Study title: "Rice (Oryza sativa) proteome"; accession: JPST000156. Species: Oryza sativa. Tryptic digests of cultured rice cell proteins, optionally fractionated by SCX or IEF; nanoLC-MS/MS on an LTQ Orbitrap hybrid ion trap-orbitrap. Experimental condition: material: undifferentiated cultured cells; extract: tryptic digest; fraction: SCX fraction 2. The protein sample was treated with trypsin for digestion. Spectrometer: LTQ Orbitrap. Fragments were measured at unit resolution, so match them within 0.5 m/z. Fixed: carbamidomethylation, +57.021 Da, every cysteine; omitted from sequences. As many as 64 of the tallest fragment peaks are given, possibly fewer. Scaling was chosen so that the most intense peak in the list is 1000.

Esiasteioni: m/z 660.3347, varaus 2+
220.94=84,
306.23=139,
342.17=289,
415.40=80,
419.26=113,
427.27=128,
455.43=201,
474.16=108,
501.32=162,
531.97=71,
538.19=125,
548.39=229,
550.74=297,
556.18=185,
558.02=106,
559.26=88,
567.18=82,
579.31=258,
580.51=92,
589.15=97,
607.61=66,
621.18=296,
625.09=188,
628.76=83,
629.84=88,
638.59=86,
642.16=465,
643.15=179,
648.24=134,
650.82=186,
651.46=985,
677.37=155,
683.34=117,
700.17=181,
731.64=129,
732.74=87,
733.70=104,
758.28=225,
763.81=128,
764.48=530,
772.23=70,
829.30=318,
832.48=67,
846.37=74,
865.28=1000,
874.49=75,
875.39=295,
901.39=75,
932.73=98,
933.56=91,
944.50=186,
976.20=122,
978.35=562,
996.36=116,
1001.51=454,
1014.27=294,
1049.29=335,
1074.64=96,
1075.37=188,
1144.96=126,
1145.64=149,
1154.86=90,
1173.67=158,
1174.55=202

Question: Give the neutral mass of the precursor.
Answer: The neutral mass is 1318.655 Da, from (m/z − 1.00728) × 2.

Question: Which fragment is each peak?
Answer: 306.23 y2, 419.26 y3, 548.39 y4, 677.37 y5, 764.48 y6, 865.28 y7, 978.35 y8, 1049.29 y9, 589.15 y11^2, 342.17 b5, 556.18 b7, 772.23 b9, 901.39 b10, 1014.27 b11, 538.19 b7-H2O, 996.36 b11-H2O, 625.09 b8-H2O or y12^2, 651.46 prec-H2O^2

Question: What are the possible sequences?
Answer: AAGAALTSEELMR
Confidence: very strong, 99%

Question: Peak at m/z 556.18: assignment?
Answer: Peak m/z 556.18 -> b7: the first 7 residues (AAGAALT), charge 1+.